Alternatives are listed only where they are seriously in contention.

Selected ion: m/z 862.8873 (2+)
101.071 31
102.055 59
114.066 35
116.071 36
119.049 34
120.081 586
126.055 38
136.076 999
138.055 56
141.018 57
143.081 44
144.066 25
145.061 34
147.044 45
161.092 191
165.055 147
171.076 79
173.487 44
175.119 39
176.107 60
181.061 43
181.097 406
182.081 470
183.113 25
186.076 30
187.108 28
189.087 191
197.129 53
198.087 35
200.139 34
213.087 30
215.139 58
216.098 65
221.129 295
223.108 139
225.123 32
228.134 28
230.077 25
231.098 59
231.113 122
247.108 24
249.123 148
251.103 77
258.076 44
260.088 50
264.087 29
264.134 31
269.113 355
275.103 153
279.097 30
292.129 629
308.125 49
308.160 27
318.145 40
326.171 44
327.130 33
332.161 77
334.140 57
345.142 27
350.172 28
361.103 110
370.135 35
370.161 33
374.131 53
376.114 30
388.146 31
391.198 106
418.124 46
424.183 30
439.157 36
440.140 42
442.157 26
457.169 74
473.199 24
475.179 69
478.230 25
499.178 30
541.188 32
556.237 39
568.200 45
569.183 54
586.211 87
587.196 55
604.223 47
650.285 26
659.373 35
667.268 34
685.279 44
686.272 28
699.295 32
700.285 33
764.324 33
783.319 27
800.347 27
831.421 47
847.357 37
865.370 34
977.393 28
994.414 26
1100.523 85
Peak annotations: 101.071: Imm-Q, 102.055: Imm-E, 120.081: Imm-F, 136.076: Imm-Y, 145.061: internal-SG, 161.092: internal-TS-CO, 171.076: internal-TS-H2O, 182.081: y(1), 187.108: internal-VS, 189.087: internal-TS, 197.129: internal-LT-H2O, 198.087: internal-NT-H2O, 200.139: internal-QV-CO, 213.087: internal-TE-H2O, 215.139: internal-LT, 216.098: internal-NT, 221.129: internal-TF-CO, 228.134: internal-QV, 230.077: internal-DN, 231.098: internal-TE, 231.113: internal-TF-H2O, 249.123: internal-TF, 251.103: y(2)-H2O, 260.088: internal-SGD, 264.134: a(2), 269.113: y(2), 275.103: b(2)-NH3, 292.129: b(2), 327.130: internal-NTE-H2O, 332.161: internal-TFT-H2O, 345.142: internal-NTE, 350.172: internal-TFT, 370.161: y(3), 374.131: internal-SGDN, 388.146: internal-GDNT, 391.198: b(3), 478.230: b(4), 650.285: b(6), 764.324: b(7), 847.357: b(8)-H2O, 865.370: b(8), 977.393: b(9)-NH3, 994.414: b(9)
Peptide call: YQVSGDNTELTFTSY, 99%
Modifications: none
Calculated monoisotopic mass: 1723.7577 Da
Bonds covered: 10 of 14
Observed mass: 1723.760 Da
Residues whose order the peaks leave open: Y1-Q2, G5-D6, L10-F12

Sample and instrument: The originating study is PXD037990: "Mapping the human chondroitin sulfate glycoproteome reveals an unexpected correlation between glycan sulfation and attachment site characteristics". Recorded for this sample: organism: Homo sapiens; material: urine; clinical group: healthy; extract: strong anion exchange enriched chondroitin sulfate glycopeptides. Enzyme used for proteolysis: trypsin. Data were collected with HCD fragmentation on Orbitrap Fusion.